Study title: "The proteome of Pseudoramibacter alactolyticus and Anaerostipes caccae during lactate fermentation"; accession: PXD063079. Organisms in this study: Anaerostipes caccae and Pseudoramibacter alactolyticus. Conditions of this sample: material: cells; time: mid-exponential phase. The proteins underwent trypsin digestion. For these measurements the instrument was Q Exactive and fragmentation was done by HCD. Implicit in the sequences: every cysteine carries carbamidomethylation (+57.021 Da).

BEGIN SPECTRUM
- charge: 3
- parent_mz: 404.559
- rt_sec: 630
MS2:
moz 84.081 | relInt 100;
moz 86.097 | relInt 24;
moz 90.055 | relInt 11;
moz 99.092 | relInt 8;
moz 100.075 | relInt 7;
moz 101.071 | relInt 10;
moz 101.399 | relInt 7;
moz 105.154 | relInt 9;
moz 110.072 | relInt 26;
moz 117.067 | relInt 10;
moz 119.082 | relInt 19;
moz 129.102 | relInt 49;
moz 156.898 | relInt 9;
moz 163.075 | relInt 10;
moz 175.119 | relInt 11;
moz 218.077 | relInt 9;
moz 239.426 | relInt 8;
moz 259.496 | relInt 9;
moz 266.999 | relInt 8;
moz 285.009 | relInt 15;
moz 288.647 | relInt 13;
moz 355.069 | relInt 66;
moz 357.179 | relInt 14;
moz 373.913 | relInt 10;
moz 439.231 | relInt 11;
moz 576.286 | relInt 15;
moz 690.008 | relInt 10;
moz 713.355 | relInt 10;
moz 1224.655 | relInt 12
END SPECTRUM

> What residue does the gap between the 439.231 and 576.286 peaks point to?
The two peaks differ by 137.055; this matches histidine (H), residue mass 137.059.

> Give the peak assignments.
175.119 (y1), 439.231 (y3), 576.286 (y4), 288.647 (y4^2), 713.355 (y5), 357.179 (y5^2), 84.081 (imm. K-17), 86.097 (imm. L/I), 110.072 (imm. H)

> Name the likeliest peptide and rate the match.
KIEKHHTYR - near certain

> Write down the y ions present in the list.
y1, y3, y4 and y5.

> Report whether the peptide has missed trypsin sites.
2 (after K1 and K4).

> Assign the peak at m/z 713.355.
Peak at m/z 713.355, assigned y5: the last 5 residues (HHTYR), charge 1+.

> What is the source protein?
Formate acetyltransferase (pflB, E6MHQ6, Pseudoramibacter alactolyticus), residues 579 to 587.